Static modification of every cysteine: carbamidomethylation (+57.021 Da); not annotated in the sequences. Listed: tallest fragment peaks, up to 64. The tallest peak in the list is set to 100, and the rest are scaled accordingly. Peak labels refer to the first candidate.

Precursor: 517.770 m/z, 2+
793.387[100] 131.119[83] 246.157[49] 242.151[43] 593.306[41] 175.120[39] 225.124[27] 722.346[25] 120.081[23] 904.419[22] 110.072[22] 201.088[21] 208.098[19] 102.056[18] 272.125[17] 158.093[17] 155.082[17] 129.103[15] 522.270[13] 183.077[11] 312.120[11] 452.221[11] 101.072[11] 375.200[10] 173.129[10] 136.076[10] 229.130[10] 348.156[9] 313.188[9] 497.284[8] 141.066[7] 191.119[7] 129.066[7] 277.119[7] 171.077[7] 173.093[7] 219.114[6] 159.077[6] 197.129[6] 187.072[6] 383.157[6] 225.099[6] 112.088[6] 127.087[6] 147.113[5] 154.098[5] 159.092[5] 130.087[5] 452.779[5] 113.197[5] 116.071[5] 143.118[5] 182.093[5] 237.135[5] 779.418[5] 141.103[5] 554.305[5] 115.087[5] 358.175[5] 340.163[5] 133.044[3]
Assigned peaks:
y1: 175.120
y2: 246.157
y3: 375.200
y4: 522.270
y5: 593.306
y6: 722.346
y7: 793.387
b2: 242.151
b3: 313.188
y1-NH3: 158.093
y2-NH3: 229.130
y3-NH3: 358.175
y8-NH3: 904.419
y8-H2O^2+: 452.221
b2-NH3: 225.124
int(AE-CO): 173.093
int(AE-H2O): 183.077
int(AF-CO): 191.119
int(AE): 201.088
int(AF): 219.114
int(AEA): 272.125
int(FQ[Deamidated]): 277.119
int(EAF): 348.156
imm. Q: 101.072
imm. E: 102.056
imm. R-NH3: 112.088
imm. F: 120.081
Peptide: LQAEAFQ[Deamidated]AR
Match confidence: very high, 99%
Modified residues: deamidation on Q7
Bond coverage: 7 of 8
Organism: Homo sapiens
Observed mass: 1033.525 Da

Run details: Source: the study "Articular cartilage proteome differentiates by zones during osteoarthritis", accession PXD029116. The sample was sourced from Homo sapiens. Sample conditions: material: articular cartilage; extract: superficial zone. The digest was prepared with trypsin. Measurements were performed with Q Exactive as the instrument.